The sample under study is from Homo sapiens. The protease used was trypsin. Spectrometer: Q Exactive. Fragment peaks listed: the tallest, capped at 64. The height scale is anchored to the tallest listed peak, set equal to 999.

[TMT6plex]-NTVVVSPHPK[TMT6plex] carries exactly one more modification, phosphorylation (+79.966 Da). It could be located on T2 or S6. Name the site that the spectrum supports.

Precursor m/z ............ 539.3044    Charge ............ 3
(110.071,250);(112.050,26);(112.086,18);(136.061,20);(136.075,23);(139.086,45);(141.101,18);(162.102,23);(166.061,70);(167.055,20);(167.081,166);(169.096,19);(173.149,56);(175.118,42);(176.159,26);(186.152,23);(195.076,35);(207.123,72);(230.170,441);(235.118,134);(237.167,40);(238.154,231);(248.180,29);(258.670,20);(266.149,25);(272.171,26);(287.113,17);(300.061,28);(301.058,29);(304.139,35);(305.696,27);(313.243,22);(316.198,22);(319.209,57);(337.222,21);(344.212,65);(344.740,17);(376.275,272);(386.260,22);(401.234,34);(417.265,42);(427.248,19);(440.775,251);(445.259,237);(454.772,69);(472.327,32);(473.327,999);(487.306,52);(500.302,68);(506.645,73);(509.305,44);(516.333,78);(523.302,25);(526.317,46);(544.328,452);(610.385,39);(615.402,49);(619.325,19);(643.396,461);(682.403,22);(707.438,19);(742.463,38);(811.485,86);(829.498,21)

A fit to b2 at 445.259, b3 at 544.328 and b4 at 643.396 is obtained with S6 and not with T2. [TMT6plex]-NTVVVS[Phospho]PHPK[TMT6plex], modified at S6.

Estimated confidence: 0.99
Explained peaks: Imm-H 110.071, int(PH-CO) 207.123, whole tag 230.170, int(PH) 235.118, y2²⁺ 237.167, y3²⁺ 305.696, b1 344.212, y1 376.275, a2 417.265, b2-H2O 427.248, b2 445.259, y2 473.327, parent-H3PO4³⁺ 506.645, a3 516.333, b8-H3PO4²⁺ 523.302, b3-H2O 526.317, b3 544.328, y3 610.385, a4 615.402, b4 643.396, y4 707.438, b5 742.463, b6-H3PO4 811.485